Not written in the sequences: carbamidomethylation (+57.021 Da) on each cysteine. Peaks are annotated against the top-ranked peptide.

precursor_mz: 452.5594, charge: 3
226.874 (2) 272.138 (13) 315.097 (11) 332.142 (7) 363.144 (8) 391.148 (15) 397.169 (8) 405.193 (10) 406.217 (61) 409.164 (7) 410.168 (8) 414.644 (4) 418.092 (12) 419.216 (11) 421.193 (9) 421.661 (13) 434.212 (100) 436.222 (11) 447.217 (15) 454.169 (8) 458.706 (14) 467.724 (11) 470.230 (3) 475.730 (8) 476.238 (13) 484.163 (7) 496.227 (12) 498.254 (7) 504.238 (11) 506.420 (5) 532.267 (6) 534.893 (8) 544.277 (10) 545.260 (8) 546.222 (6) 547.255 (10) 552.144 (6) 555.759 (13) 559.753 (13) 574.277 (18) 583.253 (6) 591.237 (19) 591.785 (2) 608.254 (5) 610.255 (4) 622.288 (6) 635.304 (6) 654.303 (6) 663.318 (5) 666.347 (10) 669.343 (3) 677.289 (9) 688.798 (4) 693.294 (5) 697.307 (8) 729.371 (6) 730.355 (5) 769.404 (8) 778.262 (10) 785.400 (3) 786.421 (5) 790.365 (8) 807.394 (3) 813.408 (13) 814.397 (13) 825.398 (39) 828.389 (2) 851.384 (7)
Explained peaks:
mz,ion
406.217,y4
272.138,y5²⁺
825.398,y8
434.212,b3
813.408,b7
475.730,b8²⁺
504.238,b9²⁺
654.303,y6-NH3
785.400,a7
608.254,PGQHGM internal
Top candidate: RNYPPGQHGMAK, 90%
Theoretical neutral mass: 1354.6564 Da
Error: -0.0 ppm
Matched intensity: 35%
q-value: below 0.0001
Observed mass: 1354.656 Da

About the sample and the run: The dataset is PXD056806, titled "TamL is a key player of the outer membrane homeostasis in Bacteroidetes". Organism(s): Flavobacterium johnsoniae. Recorded for this sample: medium: CYE medium. The peptides result from digestion with trypsin. Instrument of acquisition: timsTOF Pro.